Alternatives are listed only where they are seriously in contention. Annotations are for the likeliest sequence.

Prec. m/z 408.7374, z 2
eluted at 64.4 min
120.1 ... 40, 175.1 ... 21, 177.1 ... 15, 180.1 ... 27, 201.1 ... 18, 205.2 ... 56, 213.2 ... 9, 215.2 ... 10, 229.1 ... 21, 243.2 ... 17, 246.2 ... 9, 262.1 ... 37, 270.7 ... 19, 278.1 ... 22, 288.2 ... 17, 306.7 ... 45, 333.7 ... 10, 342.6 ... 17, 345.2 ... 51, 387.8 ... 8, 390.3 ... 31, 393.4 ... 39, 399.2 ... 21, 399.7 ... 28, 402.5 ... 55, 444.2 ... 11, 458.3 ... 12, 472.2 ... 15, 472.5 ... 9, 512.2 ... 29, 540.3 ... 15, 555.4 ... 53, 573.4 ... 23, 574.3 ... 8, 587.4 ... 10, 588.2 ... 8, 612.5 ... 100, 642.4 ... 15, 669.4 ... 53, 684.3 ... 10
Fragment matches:
612.5	y6
205.2	b2
669.4	y7
555.4	y5
345.2	y3
306.7	y6 2+
262.1	b3
399.7	precursor-H2O 2+
278.1	y5 2+
175.1	y1
288.2	y2
177.1	a2
642.4	b7
472.2	b5
458.3	y4
Possible sequences:
- FGGPLGIR (99%)
Modified residues: none
Theoretical neutral mass: 815.4654 Da
Matched intensity: 53%
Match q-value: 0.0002

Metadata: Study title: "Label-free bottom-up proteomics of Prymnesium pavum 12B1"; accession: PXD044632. Organism(s): Prymnesium parvum. Sample conditions: strain: 12B1; material: lyophilized cell pellet; extract: tryptic peptides (urea/SDS lysate). Proteins were cut into peptides with trypsin. Tandem mass spectra were obtained on Orbitrap Fusion by means of CID fragmentation. Fragment m/z values are accurate only to about 0.5.